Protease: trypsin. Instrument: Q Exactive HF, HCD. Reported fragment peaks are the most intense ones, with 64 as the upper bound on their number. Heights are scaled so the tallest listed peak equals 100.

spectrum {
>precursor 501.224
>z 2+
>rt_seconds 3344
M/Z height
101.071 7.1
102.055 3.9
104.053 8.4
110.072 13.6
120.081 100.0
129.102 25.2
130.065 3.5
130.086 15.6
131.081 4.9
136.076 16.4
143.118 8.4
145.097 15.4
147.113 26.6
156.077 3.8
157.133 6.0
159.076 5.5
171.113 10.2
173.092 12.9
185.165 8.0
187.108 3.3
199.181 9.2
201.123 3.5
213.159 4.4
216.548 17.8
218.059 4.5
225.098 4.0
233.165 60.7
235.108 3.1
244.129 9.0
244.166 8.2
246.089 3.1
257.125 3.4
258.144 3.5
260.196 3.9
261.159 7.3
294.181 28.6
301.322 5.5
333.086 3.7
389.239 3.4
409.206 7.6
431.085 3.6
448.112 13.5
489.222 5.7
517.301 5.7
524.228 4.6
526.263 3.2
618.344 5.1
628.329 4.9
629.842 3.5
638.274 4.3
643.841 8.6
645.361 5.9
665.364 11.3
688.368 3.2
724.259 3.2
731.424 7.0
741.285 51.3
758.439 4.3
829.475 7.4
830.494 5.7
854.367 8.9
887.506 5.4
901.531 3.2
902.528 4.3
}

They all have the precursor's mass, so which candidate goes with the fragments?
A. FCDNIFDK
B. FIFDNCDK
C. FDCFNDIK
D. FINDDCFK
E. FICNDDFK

FICNDDFK, option E.

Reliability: 99%
Matched peaks:
- 120.081: immonium F
- 129.102: y1-H2O
- 130.086: y1-NH3
- 147.113: y1
- 218.059: internal CN
- 233.165: a2
- 261.159: b2
- 294.181: y2
- 333.086: internal CND
- 409.206: y3
- 448.112: internal CNDD
- 524.228: y4
- 638.274: y5
- 724.259: y6-NH3
- 741.285: y6
- 854.367: y7